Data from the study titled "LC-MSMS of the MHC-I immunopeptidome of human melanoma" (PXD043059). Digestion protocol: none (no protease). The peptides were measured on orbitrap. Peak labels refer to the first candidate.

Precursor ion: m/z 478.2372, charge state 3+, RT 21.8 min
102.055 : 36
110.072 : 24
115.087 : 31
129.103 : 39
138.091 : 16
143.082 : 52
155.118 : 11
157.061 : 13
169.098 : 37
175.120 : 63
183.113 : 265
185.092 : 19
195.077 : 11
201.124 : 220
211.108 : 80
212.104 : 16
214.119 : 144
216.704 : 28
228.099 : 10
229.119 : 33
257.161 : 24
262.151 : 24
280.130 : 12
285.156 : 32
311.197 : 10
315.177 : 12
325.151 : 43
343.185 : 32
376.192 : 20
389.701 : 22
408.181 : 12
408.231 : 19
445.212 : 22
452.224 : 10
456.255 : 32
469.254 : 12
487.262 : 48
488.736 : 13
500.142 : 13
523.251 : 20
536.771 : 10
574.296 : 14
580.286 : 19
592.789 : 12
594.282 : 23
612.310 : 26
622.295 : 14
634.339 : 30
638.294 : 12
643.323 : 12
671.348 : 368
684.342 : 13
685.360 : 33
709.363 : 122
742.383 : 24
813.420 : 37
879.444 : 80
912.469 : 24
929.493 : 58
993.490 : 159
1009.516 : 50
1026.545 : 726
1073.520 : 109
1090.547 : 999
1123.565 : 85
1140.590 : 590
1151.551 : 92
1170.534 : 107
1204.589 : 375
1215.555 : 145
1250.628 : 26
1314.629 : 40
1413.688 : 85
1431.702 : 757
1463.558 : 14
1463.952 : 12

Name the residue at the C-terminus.
Residue: arginine (R).

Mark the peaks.
y1	175.12
y2	262.15
y3	376.19
y5	622.30
y6++	389.70
y7	879.44
y8	993.49
y9	1090.55
y10	1204.59
b2	229.12
y8-CH4SO	929.49
y8-NH3++	488.74
y9-CH4SO	1026.55
y9-NH3	1073.52
y9-H2O++	536.77
y10-CH4SO	1140.59
y10-NH3++	594.28
y11-H2O++	643.32
b2-H2O	211.11
b3-H2O	325.15
a1	102.06
a2	201.12
internal PNTR	469.25

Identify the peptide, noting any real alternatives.
EVNPNTRVM[+15.9949]NSR
Confidence: 0.99

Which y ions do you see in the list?
y1, y2, y3, y5, y6, y7, y8, y9 and y10.